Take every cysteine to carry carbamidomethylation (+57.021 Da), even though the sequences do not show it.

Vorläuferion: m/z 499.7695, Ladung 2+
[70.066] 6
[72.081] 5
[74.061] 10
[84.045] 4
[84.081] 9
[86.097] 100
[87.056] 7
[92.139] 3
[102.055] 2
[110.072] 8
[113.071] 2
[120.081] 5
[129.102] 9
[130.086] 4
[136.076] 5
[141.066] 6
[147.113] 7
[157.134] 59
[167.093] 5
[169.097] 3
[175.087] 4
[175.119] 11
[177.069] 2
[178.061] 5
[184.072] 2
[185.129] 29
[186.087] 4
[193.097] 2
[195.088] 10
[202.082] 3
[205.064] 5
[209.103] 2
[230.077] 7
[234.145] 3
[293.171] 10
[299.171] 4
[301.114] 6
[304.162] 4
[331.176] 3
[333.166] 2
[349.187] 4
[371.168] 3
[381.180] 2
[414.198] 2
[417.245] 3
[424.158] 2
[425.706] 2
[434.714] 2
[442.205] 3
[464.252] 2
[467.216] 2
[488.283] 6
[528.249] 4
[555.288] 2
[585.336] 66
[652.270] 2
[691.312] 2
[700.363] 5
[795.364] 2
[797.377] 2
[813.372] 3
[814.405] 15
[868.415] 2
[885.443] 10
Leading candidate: LANDPAIER, probability 99%
Elemental formula: C42H71N13O15
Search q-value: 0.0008
Neutral mass: 997.524 Da
Termini: one end was not made by the enzyme
Stretches of unproven order: none
Peak annotations: {"y1 +R": 175.119, "y2 +E": 304.162, "y3 +I": 417.245, "y4 +A": 488.283, "y5 +P": 585.336, "y5^2+": 293.171, "y6 +D": 700.363, "y7 +N": 814.405, "y8 +A": 885.443, "b2 +LA": 185.129, "b3 +N": 299.171, "b4 +D": 414.198, "y7-NH3": 797.377, "y8-NH3": 868.415, "y8-NH3^2+": 434.714, "a2": 157.134, "internal PA": 169.097, "internal AN": 186.087, "internal ND-CO": 202.082, "internal ND": 230.077, "internal AND": 301.114, "Imm-P": 70.066, "Imm-E-H2O": 84.045, "Imm-L/I": 86.097, "Imm-N": 87.056, "Imm-E": 102.055}

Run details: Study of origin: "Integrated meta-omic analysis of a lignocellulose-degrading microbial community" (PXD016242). Experimental condition: organism: SEM1b microbial consortium (Ruminiclostridium thermocellum, Coprothermobacter proteolyticus, Methanothermobacter thermautotrophicus and others); material: cells from culture; medium: spruce cellulose medium; time: 38 h. Digestion protease: trypsin. The instrument was Q Exactive, and the fragmentation method was HCD.